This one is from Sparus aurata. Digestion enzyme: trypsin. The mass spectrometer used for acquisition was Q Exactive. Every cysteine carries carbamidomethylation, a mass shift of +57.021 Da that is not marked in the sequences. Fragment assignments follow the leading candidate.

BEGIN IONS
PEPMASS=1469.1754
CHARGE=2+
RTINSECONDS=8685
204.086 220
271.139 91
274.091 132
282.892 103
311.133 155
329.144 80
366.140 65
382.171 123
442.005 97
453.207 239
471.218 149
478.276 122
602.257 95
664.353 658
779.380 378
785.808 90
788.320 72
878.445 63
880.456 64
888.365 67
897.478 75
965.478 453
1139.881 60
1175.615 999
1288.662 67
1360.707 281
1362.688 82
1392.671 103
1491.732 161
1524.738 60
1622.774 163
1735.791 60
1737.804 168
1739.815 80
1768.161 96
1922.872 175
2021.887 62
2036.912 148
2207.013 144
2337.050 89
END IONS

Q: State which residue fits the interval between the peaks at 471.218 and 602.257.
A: The peaks are 131.039 apart, matching methionine (M) with residue mass 131.040.

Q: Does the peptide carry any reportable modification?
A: No modification to report.

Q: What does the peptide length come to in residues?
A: The peptide is 27 residues long.

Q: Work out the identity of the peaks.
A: 478.276 -> y4; 664.353 -> y5 +W; 779.380 -> y6 +D; 878.445 -> y7 +V; 965.478 -> y8 +S; 1175.615 -> y10 +PI; 1491.732 -> y13 +MGQ; 1622.774 -> y14 +M; 1737.804 -> y15 +D; 1922.872 -> y17 +GQ; 2036.912 -> y18 +N; 2207.013 -> y20 +GL; 329.144 -> b3 +EAQ; 471.218 -> b5 +AA; 602.257 -> b6 +M; 788.320 -> b8 +EG; 311.133 -> b3-H2O; 382.171 -> b4-H2O; 453.207 -> b5-H2O; 271.139 -> int. AQA

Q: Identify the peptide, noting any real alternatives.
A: EAQAAMEGLNGQDMMGQPISVDWGFVR (confident, 99%)